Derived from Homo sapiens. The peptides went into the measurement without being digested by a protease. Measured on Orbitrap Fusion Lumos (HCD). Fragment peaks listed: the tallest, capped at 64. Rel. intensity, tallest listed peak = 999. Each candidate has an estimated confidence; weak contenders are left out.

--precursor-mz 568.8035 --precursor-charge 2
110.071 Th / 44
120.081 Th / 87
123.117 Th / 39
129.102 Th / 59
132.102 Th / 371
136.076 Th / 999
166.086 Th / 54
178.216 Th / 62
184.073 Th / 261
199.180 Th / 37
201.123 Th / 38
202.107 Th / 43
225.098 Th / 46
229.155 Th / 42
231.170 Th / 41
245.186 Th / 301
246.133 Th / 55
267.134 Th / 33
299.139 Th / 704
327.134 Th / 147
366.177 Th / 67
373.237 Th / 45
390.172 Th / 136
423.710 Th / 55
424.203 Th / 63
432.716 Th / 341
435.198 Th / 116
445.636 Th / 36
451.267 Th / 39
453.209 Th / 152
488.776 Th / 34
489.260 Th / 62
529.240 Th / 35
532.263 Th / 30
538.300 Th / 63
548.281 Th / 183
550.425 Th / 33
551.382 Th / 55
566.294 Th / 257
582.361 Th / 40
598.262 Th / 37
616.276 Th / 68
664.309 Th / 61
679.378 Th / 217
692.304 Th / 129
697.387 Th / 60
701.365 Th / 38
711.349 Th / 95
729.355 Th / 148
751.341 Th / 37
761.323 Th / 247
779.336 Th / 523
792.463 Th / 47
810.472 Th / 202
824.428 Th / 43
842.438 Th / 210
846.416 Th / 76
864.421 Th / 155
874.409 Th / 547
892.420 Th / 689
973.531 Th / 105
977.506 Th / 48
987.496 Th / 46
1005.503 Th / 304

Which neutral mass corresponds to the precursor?
From (m/z − 1.00728) × 2 we get 1135.592 Da.

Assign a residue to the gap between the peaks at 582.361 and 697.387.
The difference is 115.026, which corresponds to aspartate (D), residue mass 115.027.

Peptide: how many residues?
The peptide has 9 residues.

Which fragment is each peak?
110.071 imm(H)
132.102 y1+
136.076 imm(Y)
201.123 SI internal
225.098 HS internal
245.186 y2+
299.139 a2+
327.134 b2+
366.177 LDH internal
390.172 b6++
451.267 HSIL internal
453.209 LDHS internal
529.240 YLDH internal
582.361 y5+
664.309 a5+
679.378 y6-H2O+
692.304 b5+
697.387 y6+
751.341 a6+
761.323 b6-H2O+
779.336 b6+
792.463 y7-H2O+
810.472 y7+
864.421 a7+
874.409 b7-H2O+
892.420 b7+
973.531 y8+
977.506 a8+
987.496 b8-H2O+
1005.503 b8+

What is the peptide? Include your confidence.
  YYLDHSILL 99%

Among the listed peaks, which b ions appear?
b2, b5, b6, b7 and b8.

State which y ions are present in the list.
y1, y2, y5, y6, y7 and y8.

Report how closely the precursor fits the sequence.
The theoretical value, m/z 568.8030, yields a relative error of +1.0 ppm.